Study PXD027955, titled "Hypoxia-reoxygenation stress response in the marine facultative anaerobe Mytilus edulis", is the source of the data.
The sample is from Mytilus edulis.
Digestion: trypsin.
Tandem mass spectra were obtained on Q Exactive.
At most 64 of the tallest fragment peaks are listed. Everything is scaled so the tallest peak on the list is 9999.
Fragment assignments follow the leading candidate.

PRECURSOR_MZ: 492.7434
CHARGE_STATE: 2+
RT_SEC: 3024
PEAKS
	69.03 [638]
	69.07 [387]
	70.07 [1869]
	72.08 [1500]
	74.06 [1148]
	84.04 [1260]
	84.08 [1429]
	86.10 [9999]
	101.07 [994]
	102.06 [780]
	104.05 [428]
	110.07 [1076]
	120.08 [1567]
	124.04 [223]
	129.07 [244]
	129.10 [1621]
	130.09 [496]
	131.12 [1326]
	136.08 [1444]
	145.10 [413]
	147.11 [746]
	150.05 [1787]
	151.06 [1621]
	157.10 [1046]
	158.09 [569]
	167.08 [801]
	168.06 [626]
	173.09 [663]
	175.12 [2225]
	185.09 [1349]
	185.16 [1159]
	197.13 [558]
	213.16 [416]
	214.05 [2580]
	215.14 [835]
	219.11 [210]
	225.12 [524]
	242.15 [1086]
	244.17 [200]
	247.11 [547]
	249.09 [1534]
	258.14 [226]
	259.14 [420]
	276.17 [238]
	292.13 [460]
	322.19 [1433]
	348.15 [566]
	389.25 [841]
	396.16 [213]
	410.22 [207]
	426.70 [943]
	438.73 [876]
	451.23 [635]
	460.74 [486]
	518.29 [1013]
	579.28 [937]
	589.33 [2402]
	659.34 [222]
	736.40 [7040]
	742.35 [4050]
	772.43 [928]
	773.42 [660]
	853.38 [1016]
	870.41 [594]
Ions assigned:
175.12,y1 +R
276.17,y2 +T
389.25,y3 +I
518.29,y4 +E
589.33,y5 +A
736.40,y6 +F
249.09,b2 +TM[Oxidation]
396.16,b3 +F
158.09,y1-NH3
259.14,y2-NH3
185.09,b2-CH4SO
74.06,a1
460.74,precursor-CH4SO++
348.15,internal FAE
84.04,Imm-E-H2O
86.10,Imm-L/I
102.06,Imm-E
104.05,Imm-M
120.08,Imm-F
Rank 1: TM[Oxidation]FAEITR
P(correct): 0.99
Modifications: oxidation on M2; Chemical formula: C42H69N11O14S; Precursor error: -2.4 ppm; Intensity explained: 45%; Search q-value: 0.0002; Precursor neutral mass: 983.472 Da